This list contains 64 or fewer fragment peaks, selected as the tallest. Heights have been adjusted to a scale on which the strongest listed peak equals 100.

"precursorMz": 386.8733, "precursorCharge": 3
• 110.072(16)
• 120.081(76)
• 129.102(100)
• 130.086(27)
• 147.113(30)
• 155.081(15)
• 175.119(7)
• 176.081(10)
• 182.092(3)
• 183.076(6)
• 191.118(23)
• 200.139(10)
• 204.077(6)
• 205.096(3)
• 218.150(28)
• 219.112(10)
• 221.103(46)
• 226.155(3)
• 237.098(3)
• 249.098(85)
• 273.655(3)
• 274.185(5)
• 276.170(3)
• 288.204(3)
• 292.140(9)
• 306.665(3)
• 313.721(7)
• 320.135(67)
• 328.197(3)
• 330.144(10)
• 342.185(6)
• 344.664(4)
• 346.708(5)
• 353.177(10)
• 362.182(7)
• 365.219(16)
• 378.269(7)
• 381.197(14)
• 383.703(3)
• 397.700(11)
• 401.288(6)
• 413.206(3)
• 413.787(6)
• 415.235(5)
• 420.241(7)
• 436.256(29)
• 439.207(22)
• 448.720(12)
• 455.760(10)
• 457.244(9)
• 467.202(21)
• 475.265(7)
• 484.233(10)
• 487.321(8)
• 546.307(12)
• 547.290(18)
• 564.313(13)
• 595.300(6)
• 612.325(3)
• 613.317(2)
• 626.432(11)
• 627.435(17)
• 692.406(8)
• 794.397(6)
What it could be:
1) [Gln->pyro-Glu]-QHAFKQAFAK (confidence 99%)
Mods: cyclisation to pyroglutamate on the N-terminus; Elemental formula: C55H79N15O13; Theoretical neutral mass: 1157.5982 Da; Source protein: Twinfilin-2 (TWF2, Q6IBS0); Protein positions: 316-325; Organism: Homo sapiens; Observed mass: 1157.598 Da
Explained peaks: 129.102 is y1-18, 249.098 is b2, 120.081 is immonium F, 320.135 is b3, 221.103 is a2, 147.113 is y1, 436.256 is y4, 218.150 is y2, 130.086 is y1-17, 191.118 is internal-AF-28, 439.207 is a4, 467.202 is b4, 547.290 is y5-17, 365.219 is y3, 110.072 is immonium H, 381.197 is precursor-17^3, 564.313 is y5, 397.700 is b7^2, 200.139 is y2-18, 219.112 is internal-AF, 455.760 is y8^2, 353.177 is b6-18^2, 292.140 is a3, 692.406 is y6, 475.265 is internal-AFKQ, 420.241 is y7^2, 362.182 is b6^2, 794.397 is b7, 595.300 is b5, 346.708 is y6^2, 328.197 is internal-KQA, 276.170 is internal-FK

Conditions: Organism: Homo sapiens. Cleaved with trypsin. Note that fragmentation was by HCD.